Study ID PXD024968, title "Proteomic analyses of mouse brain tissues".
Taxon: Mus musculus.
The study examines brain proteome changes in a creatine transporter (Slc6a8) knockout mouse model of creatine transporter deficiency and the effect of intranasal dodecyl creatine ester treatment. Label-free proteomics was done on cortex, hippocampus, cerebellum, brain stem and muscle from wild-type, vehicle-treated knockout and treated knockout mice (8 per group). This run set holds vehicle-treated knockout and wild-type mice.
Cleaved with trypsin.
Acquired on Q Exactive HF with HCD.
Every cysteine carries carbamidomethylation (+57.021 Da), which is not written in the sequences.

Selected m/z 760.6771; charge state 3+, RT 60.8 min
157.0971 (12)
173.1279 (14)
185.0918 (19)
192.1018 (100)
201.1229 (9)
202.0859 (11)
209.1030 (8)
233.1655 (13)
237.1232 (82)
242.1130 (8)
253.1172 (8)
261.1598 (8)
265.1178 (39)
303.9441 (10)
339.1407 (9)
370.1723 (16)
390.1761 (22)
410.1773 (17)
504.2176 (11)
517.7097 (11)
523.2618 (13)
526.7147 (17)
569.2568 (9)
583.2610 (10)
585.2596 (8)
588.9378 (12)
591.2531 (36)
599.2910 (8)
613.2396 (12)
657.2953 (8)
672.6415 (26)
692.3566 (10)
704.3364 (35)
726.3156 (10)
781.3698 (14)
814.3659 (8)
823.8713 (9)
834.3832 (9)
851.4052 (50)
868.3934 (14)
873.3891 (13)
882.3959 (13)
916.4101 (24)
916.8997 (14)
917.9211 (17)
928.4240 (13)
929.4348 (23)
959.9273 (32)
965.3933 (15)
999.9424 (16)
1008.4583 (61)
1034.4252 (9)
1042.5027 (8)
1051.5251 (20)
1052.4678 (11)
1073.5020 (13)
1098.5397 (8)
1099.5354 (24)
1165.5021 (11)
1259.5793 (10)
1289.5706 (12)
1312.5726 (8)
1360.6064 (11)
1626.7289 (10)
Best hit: YTPSGQSGAAASESLFISNHAY + a sodium ion in place of a proton (+21.982 Da) (site open) (prob. 90%)
Protein: Fructose-bisphosphate aldolase A (Aldoa, P05064) | Protein positions: 343-364 | Measured neutral mass: 2279.009 Da
Annotated peaks: 157.10 = int(PS-CO), 173.13 = int(SL-CO), 185.09 = int(PS), 201.12 = int(SL), 209.10 = int(HA), 233.17 = int(LF-CO), 237.12 = a2, 242.11 = int(PSG), 253.12 = y2, 261.16 = int(LF), 265.12 = b2, 339.14 = int(SNH), 370.17 = int(PSGQ), 390.18 = y3, 410.18 = int(SNHA), 504.22 = y4, 591.25 = y5, 672.64 = y20+++, 704.34 = y6, 823.87 = y16++, 834.38 = y7-NH3, 851.41 = y7, 916.41 = y18++, 959.93 = y19++, 999.94 = y20-NH3++, 1008.46 = y20++, 1051.53 = y9, 1289.57 = y11, 1360.61 = y12